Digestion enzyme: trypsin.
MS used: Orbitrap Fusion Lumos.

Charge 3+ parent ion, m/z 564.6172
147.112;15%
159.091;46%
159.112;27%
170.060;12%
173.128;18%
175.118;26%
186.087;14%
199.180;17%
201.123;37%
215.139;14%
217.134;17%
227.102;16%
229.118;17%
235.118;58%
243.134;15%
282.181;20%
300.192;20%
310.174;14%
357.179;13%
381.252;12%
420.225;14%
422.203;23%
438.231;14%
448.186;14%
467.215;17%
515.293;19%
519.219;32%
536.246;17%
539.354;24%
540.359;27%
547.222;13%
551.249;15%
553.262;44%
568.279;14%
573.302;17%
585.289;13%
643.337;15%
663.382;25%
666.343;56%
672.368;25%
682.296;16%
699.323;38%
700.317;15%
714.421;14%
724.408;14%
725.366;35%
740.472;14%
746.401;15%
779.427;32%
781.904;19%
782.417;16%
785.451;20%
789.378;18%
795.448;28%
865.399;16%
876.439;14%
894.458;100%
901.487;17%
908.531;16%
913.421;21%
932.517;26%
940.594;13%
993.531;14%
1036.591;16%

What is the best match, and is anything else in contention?
NNKPNMVDLLDQYK (almost certain, 99%)

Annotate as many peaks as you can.
147.11 y1 | 310.17 y2 | 357.18 int LDQ | 420.23 y3-H2O | 438.23 y3 | 536.25 y4-NH3 | 551.25 b5-NH3 | 553.26 y4 | 568.28 b5 | 666.34 y5 | 682.30 b6-NH3 | 699.32 b6 | 779.43 y6 | 876.44 y7-H2O | 894.46 y7 | 913.42 b8 | 993.53 y8

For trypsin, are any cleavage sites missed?
No.